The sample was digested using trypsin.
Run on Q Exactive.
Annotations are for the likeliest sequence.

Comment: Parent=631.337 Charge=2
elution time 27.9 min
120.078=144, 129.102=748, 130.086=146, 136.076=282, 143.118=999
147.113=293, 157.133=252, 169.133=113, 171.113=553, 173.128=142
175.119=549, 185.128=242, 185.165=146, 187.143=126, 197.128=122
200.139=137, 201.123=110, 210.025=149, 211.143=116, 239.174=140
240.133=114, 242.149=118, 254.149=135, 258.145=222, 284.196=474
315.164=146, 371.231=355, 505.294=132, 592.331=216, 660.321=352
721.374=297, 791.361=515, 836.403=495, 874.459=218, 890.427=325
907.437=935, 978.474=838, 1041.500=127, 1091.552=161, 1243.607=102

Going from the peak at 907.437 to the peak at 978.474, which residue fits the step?
gap=71.037; residue=alanine (A); residue mass=71.037

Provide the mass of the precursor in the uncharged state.
(m/z − 1.00728) × 2 = 1260.659 Da.

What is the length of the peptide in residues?
Length: 13 residues.

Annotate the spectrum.
147.11 -> y1, 505.29 -> y5, 592.33 -> y6, 721.37 -> y7, 836.40 -> y8, 907.44 -> y9, 978.47 -> y10, 1091.55 -> y11, 171.11 -> b2, 284.20 -> b3, 129.10 -> y1-H2O, 130.09 -> y1-NH3, 143.12 -> a2, 157.13 -> int LA-CO, 185.13 -> int LA

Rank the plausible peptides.
GILAADESSGTIK, high